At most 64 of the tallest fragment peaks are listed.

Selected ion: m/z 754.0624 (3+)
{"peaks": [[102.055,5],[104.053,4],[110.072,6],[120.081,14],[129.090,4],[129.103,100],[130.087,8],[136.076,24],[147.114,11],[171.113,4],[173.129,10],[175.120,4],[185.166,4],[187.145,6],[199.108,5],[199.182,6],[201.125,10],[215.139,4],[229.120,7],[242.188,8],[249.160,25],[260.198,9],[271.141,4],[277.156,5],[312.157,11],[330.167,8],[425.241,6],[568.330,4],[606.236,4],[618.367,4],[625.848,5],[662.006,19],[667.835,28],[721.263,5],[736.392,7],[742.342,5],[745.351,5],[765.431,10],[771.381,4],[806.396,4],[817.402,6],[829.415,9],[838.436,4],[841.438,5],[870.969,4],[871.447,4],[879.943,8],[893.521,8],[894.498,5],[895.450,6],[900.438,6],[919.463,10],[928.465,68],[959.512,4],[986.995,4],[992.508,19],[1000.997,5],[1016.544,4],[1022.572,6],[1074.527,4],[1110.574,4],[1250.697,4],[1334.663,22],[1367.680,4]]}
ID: YLKPTYEDDLEKFMNILK (99%)
Elemental formula: C105H162N22O31S; Calculated monoisotopic mass: 2259.1497 Da; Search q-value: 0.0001; Protein: Vanadium nitrogenase-associated related protein N (MMP0428, Q6M043); Residues: 173-190; Neutral mass: 2259.165 Da
Peak assignments: 147.114 [y1 +K] | 260.198 [y2 +L] | 187.145 [y3++ +I] | 618.367 [y5 +MN] | 765.431 [y6 +F] | 893.521 [y7 +K] | 1022.572 [y8 +E] | 568.330 [y9++ +L] | 1250.697 [y10 +D] | 625.848 [y10++] | 829.415 [y13++ +YED] | 879.943 [y14++ +T] | 928.465 [y15++ +P] | 992.508 [y16++ +K] | 277.156 [b2 +YL] | 895.450 [b7] | 1000.997 [b16++] | 129.103 [y1-H2O] | 130.087 [y1-NH3] | 242.188 [y2-H2O] | 919.463 [y15-H2O++] | 249.160 [a2] | 171.113 [int. PT-CO] | 199.108 [int. PT] | 201.125 [int. DL-CO] | 229.120 [int. DL] | 102.055 [immonium E] | 104.053 [immonium M] | 120.081 [immonium F] | 136.076 [immonium Y]

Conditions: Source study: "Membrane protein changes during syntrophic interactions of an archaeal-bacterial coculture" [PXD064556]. Organisms in this study: Nitratidesulfovibrio vulgaris str. Hildenborough and Methanococcus maripaludis S2. Sample conditions: treatment: monoculture; material: whole cells; medium: CCMA medium, anaerobic, 37 °C; time: stationary phase. Proteolytic enzyme: trypsin. Data were collected with HCD fragmentation on Orbitrap Exploris 480.